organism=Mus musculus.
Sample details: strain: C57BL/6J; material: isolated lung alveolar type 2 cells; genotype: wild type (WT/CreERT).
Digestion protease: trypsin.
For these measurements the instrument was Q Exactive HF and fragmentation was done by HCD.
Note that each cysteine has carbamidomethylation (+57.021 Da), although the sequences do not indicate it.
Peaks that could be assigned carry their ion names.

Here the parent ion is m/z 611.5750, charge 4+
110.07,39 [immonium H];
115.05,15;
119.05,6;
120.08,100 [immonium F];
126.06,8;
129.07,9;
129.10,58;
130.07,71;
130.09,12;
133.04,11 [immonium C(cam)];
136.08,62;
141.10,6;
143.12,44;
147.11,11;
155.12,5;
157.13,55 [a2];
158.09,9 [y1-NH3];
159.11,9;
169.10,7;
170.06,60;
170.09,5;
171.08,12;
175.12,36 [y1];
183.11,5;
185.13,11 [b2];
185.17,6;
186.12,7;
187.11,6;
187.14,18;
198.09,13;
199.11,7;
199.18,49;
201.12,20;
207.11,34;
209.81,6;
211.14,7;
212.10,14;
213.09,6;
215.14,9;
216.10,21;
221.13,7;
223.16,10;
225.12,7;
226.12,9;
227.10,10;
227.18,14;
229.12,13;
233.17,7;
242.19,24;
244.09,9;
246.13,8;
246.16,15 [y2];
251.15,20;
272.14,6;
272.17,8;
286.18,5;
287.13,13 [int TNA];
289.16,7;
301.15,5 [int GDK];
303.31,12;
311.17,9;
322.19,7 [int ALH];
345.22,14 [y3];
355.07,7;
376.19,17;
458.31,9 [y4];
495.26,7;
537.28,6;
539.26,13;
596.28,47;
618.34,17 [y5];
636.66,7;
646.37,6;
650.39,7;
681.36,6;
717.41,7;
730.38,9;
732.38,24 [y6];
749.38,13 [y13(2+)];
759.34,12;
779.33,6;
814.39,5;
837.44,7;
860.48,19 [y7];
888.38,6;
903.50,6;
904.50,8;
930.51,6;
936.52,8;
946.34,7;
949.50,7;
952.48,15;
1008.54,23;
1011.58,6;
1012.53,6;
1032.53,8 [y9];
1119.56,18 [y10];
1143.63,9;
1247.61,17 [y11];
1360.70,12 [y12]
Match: AIQSFTNALHLQSGDKNCLVAR (prob. 90%)
Modified residues: only the fixed ones; Theoretical neutral mass: 2442.2438 Da; Precursor mass error: +11.1 ppm; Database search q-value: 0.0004; Protein: Outer dynein arm-docking complex subunit 4 (Odad4, Q9D4B2); Taxon: Mus musculus; Neutral mass: 2442.271 Da